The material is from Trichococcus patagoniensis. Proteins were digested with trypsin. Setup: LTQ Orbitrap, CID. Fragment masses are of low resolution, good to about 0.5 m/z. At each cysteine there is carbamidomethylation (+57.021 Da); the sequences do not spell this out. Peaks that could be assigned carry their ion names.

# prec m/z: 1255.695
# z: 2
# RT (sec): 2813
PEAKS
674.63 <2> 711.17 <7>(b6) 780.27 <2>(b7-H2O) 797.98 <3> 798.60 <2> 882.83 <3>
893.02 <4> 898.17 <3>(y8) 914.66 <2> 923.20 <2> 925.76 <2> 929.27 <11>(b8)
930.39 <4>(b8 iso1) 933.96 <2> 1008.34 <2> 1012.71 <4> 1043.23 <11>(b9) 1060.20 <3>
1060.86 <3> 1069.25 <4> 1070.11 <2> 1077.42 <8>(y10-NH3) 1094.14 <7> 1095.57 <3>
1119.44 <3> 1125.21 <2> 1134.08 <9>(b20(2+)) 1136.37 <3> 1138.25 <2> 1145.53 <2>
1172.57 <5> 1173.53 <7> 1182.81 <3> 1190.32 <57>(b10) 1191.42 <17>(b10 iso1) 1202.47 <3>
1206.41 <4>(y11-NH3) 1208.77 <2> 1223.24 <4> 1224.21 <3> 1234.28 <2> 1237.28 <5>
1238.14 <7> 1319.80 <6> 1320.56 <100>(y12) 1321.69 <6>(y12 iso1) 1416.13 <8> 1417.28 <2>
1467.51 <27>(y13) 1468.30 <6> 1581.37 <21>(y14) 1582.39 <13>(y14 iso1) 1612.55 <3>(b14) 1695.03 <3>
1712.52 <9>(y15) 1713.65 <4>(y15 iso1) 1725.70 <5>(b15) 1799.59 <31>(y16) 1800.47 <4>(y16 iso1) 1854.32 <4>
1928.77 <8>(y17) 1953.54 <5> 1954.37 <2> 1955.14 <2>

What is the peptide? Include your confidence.
- KQVILESMNFPEPVIEVAIEPK [very strong, 99%]

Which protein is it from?
Elongation factor G (fusA, A0A2T5IP98), residues 394 to 415.

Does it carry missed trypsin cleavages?
Missed after K1; count 1.

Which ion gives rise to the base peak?
At m/z 1320.56 the ion is y12, which denotes the last 12 residues (PEPVIEVAIEPK), charge 1+.

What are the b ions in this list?
b6, b8, b9, b10, b14, b15 and b20.